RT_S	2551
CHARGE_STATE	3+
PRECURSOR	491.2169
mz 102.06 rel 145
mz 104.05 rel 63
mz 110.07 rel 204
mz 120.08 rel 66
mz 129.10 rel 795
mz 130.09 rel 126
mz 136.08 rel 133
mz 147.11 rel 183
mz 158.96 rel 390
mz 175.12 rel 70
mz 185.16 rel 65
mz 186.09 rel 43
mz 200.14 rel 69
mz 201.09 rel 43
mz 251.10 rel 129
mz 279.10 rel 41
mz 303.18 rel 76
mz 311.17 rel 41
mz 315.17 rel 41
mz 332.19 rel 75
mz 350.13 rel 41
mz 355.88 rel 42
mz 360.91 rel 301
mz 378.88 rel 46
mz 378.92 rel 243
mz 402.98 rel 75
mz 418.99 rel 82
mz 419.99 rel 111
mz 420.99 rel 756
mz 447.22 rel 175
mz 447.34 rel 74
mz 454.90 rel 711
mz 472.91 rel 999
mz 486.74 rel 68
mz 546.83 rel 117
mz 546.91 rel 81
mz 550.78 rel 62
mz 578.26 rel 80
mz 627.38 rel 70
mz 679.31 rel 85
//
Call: AKDYAEDTMDNAK - 0.90
Calculated mass: 1470.6297 Da | Backbone bonds with an ion: 7 of 12 | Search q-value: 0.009 | Measured neutral mass: 1470.629 Da | Order taken from the database: A1-K2, Y4-D7, N11-A12
Peak labels:
147.11 y_1
332.19 y_3
447.22 y_4
578.26 y_5
679.31 y_6
200.14 b_2
315.17 b_3
129.10 y_1-H2O
130.09 y_1-NH3
102.06 imm. E
104.05 imm. M
136.08 imm. Y

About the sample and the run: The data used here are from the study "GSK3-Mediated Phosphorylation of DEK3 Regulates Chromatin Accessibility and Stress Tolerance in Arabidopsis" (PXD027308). Taxonomy: Arabidopsis thaliana. The sample: material: seedling nuclei; time: 10 days old; genotype: DEK3 T313D-GFP (phospho-mimic); treatment: GFP immunoprecipitation; extract: anti-GFP pull-down of cross-linked nuclear extract. Digestion was done with trypsin. Recorded with HCD fragmentation (instrument: Q Exactive).